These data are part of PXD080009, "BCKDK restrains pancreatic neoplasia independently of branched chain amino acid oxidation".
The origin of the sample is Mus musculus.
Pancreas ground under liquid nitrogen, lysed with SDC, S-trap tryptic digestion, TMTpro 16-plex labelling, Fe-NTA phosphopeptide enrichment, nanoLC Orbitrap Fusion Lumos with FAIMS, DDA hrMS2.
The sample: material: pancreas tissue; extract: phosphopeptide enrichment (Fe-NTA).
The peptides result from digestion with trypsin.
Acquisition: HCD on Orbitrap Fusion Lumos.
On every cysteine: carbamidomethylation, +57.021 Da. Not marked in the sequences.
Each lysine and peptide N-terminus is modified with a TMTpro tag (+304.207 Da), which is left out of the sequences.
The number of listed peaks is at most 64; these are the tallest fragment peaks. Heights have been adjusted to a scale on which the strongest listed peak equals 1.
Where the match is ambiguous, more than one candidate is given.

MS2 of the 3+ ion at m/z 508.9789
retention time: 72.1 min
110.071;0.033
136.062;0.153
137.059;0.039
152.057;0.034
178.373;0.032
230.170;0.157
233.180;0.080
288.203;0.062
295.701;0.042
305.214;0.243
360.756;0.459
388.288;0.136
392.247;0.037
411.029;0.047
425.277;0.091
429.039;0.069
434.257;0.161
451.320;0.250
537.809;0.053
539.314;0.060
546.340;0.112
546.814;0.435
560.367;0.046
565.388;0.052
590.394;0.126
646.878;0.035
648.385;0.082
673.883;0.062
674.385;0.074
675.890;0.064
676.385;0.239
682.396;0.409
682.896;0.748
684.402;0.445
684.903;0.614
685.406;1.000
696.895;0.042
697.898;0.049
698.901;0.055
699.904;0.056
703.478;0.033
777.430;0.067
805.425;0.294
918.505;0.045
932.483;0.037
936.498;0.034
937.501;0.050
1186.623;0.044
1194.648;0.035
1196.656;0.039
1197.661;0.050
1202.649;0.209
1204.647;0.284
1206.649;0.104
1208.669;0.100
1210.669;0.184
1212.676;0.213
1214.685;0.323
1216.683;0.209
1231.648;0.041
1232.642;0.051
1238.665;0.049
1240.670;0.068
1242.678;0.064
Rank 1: ELEEIRK
P(correct): 90%
Molecular formula: C55[13C]14H119N13[15N]4O20
Share of listed intensity explained: 24%
Cleavages seen: 5 of 6
Order not shown by the fragments: L2-E3
Peak labels:
295.701 y2-NH3++
305.214 whole tag
360.756 y3++
425.277 y4++
434.257 b1
451.320 y1
537.809 b6++
546.340 y6++
590.394 y2-NH3
648.385 a3
676.385 b3
703.478 y3-NH3
777.430 a4
805.425 b4
918.505 b5